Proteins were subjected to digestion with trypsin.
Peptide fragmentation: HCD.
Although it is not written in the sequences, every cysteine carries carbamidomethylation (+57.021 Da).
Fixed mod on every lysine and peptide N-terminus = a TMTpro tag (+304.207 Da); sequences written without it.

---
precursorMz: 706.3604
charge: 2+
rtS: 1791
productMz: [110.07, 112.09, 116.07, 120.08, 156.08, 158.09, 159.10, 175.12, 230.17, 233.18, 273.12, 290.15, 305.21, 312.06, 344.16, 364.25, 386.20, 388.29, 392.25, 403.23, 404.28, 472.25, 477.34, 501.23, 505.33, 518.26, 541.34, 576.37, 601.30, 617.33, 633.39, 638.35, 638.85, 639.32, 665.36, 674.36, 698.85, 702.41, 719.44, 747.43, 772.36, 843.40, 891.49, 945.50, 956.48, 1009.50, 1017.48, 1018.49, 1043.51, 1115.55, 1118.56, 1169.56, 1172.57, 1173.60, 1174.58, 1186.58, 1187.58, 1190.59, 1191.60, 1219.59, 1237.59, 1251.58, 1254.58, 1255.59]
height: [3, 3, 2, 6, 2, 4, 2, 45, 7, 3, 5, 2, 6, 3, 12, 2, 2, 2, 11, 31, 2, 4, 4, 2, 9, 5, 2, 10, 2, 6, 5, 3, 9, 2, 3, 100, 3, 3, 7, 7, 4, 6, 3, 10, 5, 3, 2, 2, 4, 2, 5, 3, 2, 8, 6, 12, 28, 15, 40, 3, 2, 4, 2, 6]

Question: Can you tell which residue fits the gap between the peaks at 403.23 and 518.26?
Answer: The separation is 115.03, consistent with aspartate (D) at residue mass 115.03.

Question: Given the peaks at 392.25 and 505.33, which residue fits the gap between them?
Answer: With a residue mass of 113.08, leucine or isoleucine (L/I) matches the gap of 113.08.

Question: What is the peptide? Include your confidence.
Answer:
#1 SIAGNM[Oxidation]DLDR | 0.99

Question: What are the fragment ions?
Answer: 112.09 -> immonium R-NH3, 158.09 -> y1-NH3, 175.12 -> y1, 273.12 -> y2-NH3, 290.15 -> y2, 305.21 -> whole tag, 364.25 -> a1, 386.20 -> y3-NH3, 392.25 -> b1, 403.23 -> y3, 477.34 -> a2, 501.23 -> y4-NH3, 505.33 -> b2, 518.26 -> y4, 576.37 -> b3, 601.30 -> y5-CH4SO, 633.39 -> b4, 674.36 -> precursor-CH4SO^2, 719.44 -> a5, 747.43 -> b5, 772.36 -> y7-CH4SO, 843.40 -> y8-CH4SO, 945.50 -> b7-CH4SO, 956.48 -> y9-CH4SO, 1009.50 -> b7, 1219.59 -> b9-H2O

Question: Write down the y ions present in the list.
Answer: y1, y2, y3 and y4.

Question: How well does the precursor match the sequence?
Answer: Against the calculated m/z of 706.3622, the error is -2.5 ppm.

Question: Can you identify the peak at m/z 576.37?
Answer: That peak, m/z 576.37, is b3: the first 3 residues (SIA), charge 1+.

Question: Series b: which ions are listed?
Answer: b1, b2, b3, b4, b5 and b7.